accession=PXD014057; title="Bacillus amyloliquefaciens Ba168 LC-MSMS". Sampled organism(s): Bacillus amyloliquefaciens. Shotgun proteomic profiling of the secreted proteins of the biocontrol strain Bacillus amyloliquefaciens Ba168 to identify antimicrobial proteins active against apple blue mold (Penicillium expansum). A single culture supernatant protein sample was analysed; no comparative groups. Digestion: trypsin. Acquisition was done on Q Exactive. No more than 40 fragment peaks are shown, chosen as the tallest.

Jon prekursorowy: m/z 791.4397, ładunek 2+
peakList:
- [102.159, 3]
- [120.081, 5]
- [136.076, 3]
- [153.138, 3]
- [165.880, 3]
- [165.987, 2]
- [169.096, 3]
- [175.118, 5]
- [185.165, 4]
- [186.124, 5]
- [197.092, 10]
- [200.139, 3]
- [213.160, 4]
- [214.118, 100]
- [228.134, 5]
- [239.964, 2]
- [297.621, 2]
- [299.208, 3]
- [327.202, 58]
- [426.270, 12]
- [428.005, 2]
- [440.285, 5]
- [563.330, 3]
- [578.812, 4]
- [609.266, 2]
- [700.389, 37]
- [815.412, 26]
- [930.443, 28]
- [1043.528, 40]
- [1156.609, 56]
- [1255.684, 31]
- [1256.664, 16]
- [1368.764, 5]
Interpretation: VNIVIIDDHQLFR
Confidence in the match: very strong, 99%
Competing matches: n/a
PTMs: none | Formula: C72H116N20O20 | Monoisotopic mass: 1580.8675 Da | Bonds covered: 9 of 12 | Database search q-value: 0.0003 | From protein: DNA-binding response regulator (degU, A3KLC2) | Protein positions: 4-16 | Measured neutral mass: 1580.865 Da | Order taken from the database: V1-N2, Q10-F12
Ion assignments: 214.118 [b2] | 327.202 [b3] | 1156.609 [y9] | 1043.528 [y8] | 700.389 [y5] | 1255.684 [y10] | 930.443 [y7] | 815.412 [y6] | 426.270 [b4] | 197.092 [b2-NH3] | 228.134 [int(NI)] | 186.124 [a2] | 440.285 [int(NIVI)] | 120.081 [immonium F] | 1368.764 [y11] | 175.118 [y1] | 213.160 [int(IV)] | 185.165 [int(IV-CO)] | 578.812 [y9 2+] | 299.208 [a3] | 200.139 [int(NI-CO)] | 563.330 [y4]